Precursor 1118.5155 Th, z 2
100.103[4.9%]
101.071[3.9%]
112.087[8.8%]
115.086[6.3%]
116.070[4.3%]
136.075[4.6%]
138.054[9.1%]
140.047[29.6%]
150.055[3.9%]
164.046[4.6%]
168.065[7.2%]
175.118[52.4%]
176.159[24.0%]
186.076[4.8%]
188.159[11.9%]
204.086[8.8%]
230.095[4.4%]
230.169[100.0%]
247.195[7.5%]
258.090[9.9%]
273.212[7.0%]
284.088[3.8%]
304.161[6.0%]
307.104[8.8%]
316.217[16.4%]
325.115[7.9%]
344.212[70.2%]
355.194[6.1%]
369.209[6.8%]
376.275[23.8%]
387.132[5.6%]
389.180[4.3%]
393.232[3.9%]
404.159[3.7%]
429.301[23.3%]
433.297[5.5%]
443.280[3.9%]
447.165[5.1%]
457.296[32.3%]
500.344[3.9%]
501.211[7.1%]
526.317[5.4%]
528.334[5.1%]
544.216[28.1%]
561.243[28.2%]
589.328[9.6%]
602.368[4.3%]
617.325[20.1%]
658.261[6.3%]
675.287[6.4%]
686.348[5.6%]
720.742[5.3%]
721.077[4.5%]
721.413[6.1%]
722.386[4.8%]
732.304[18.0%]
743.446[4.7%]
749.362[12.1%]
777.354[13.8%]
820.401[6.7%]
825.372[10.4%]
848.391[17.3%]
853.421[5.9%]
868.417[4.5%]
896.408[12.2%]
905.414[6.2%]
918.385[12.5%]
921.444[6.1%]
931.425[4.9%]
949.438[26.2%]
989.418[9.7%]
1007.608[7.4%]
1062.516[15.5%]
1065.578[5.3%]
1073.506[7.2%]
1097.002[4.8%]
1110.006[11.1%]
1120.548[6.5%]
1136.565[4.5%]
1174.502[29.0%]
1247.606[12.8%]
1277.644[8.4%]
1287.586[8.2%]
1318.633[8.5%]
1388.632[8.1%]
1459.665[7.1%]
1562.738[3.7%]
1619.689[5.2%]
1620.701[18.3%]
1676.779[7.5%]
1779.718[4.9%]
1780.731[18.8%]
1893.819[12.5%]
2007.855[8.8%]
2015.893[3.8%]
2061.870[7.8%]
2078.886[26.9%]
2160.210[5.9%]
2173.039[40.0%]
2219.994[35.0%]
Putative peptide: (+229.16)-NLC(+57.02)C(+57.02)ATIGQAWGNPC(+57.02)ER
P(correct): 99%
Calculated monoisotopic mass: 2235.0186 Da; Explained intensity: 55%; Cleavages seen: 14 of 16; Protein's organism: Nematostella vectensis
Fragment annotation: imm(Q) at 101.071, imm(R-NH3) at 112.087, y1 at 175.118, internal PC(+57.02)-CO at 230.095, tag ion at 230.169, internal PC(+57.02) at 258.090, y2 at 304.161, a1 at 316.217, b1 at 344.212, internal PC(+57.02)E at 387.132, a2 at 429.301, y3-NH3 at 447.165, b2 at 457.296, y4-NH3 at 544.216, y4 at 561.243, a3 at 589.328, b3 at 617.325, y5-NH3 at 658.261, y5 at 675.287, y6 at 732.304, a4 at 749.362, b4 at 777.354, a5 at 820.401, b5 at 848.391, y7 at 918.385, a6 at 921.444, b6-H2O at 931.425, b6 at 949.438, y8 at 989.418, b7 at 1062.516, precursor-NH3 2+ at 1110.006, y10 at 1174.502, b9 at 1247.606, y11 at 1287.586, b10 at 1318.633, y12 at 1388.632, y13 at 1459.665, y14 at 1619.689, y15 at 1779.718

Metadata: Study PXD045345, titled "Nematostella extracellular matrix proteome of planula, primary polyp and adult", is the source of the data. The sample is from Nematostella vectensis. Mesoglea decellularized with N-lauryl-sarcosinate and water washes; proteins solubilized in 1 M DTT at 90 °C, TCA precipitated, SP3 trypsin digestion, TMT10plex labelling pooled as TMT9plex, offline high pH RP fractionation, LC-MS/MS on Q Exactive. Recorded for this sample: material: decellularized mesoglea (extracellular matrix). Digestion protease: trypsin. Spectra were acquired on Q Exactive.